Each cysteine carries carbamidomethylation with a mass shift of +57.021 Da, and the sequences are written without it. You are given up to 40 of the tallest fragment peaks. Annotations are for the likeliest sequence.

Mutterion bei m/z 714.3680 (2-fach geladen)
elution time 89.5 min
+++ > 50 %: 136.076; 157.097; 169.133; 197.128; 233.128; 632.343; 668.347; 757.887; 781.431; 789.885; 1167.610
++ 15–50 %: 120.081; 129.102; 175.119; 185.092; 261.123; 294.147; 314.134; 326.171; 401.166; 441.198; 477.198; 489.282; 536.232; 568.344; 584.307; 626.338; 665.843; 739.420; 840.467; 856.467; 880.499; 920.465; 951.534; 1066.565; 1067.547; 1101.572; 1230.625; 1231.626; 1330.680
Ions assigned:
233.128	a(2)
136.076	imm(Y)
781.431	y(6)
1167.610	y(10)
668.347	y(5)
261.123	b(2)
477.198	b(4)
880.499	y(7)
1066.565	y(9)
951.534	y(8)
665.843	y(11)++
175.119	y(1)
1330.680	y(11)
584.307	y(10)++
Peptide call: PYTDAVIHEVQR
ID confidence: secure
PTMs: none
Elemental formula: C63H98N18O20
Monoisotopic mass: 1426.7205 Da
Mass error: +0.7 ppm
Bond coverage: 8 of 11
Protein match: Cytochrome P450 2F2 (Cyp2f2, P33267)
Taxon: Mus musculus

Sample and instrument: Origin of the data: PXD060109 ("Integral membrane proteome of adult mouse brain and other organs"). This one is from Mus musculus. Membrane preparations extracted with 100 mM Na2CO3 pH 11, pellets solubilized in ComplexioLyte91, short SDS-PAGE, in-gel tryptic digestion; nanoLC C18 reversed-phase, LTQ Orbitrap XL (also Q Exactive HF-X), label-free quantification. Recorded for this sample: genotype: wild type; material: lung; extract: integral membrane fraction (carbonate-extracted); time: adult. Digest: trypsin.